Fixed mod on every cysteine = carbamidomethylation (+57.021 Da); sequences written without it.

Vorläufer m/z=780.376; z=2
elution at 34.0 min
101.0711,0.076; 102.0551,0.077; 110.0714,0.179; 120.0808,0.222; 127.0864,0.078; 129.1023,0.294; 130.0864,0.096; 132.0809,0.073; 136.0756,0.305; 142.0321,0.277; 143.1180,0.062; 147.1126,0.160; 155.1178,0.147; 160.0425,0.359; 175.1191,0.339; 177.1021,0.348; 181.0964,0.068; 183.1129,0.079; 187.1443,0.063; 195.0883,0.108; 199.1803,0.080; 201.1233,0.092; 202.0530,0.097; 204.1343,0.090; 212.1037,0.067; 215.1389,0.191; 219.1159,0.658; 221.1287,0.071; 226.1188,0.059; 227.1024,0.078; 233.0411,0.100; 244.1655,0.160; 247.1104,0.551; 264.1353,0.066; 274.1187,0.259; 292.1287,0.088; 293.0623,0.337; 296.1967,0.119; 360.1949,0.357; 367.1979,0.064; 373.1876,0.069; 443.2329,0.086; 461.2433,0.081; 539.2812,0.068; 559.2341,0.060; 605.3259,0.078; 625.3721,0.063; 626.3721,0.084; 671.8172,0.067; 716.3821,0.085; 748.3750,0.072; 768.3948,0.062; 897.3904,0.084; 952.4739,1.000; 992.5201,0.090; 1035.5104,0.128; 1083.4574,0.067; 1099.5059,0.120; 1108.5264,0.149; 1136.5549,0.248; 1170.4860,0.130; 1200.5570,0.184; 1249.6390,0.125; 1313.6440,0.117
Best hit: M[+15.9949]VLTM[+15.9949]PSYTSLER
Confidence in the match: 0.99
Lower-ranked matches: none found
Mods: oxidation on M1 and oxidation on M5 | Formula: C66H110N16O23S2 | Theoretical neutral mass: 1558.7371 Da | Explained intensity: 46% | Backbone bonds with an ion: 7 of 12 | Stretches of unproven order: M1-V2, P6-S7, T9-E12
Peaks accounted for:
101.0711,0.076 = ?; 102.0551,0.077 = immonium E; 110.0714,0.179 = ?; 120.0808,0.222 = ?; 127.0864,0.078 = ?; 129.1023,0.294 = ?; 130.0864,0.096 = ?; 132.0809,0.073 = ?; 136.0756,0.305 = immonium Y; 142.0321,0.277 = ?; 143.1180,0.062 = ?; 147.1126,0.160 = ?; 155.1178,0.147 = ?; 160.0425,0.359 = ?; 175.1191,0.339 = y1; 177.1021,0.348 = ?; 181.0964,0.068 = ?; 183.1129,0.079 = b2-CH4SO; 187.1443,0.063 = ?; 195.0883,0.108 = ?; 199.1803,0.080 = ?; 201.1233,0.092 = ?; 202.0530,0.097 = ?; 204.1343,0.090 = ?; 212.1037,0.067 = ?; 215.1389,0.191 = ?; 219.1159,0.658 = a2; 221.1287,0.071 = ?; 226.1188,0.059 = ?; 227.1024,0.078 = ?; 233.0411,0.100 = ?; 244.1655,0.160 = ?; 247.1104,0.551 = b2; 264.1353,0.066 = ?; 274.1187,0.259 = ?; 292.1287,0.088 = ?; 293.0623,0.337 = ?; 296.1967,0.119 = b3-CH4SO; 360.1949,0.357 = b3; 367.1979,0.064 = ?; 373.1876,0.069 = ?; 443.2329,0.086 = b4-H2O; 461.2433,0.081 = b4; 539.2812,0.068 = ?; 559.2341,0.060 = ?; 605.3259,0.078 = y5; 625.3721,0.063 = ?; 626.3721,0.084 = ?; 671.8172,0.067 = ?; 716.3821,0.085 = ?; 748.3750,0.072 = p-CH4SO++; 768.3948,0.062 = y6; 897.3904,0.084 = ?; 952.4739,1.000 = y8; 992.5201,0.090 = ?; 1035.5104,0.128 = y9-CH4SO; 1083.4574,0.067 = ?; 1099.5059,0.120 = y9; 1108.5264,0.149 = ?; 1136.5549,0.248 = y10-CH4SO; 1170.4860,0.130 = ?; 1200.5570,0.184 = y10; 1249.6390,0.125 = y11-CH4SO; 1313.6440,0.117 = y11

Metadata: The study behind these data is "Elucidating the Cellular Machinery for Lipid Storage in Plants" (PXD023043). This sample is of Nicotiana benthamiana origin. Conditions of this sample: material: leaf GFP affinity capture eluate; extract: GFP-Trap pull-down, in-gel trypsin digest. Proteins were digested with trypsin. Note that the instrument was Q Exactive.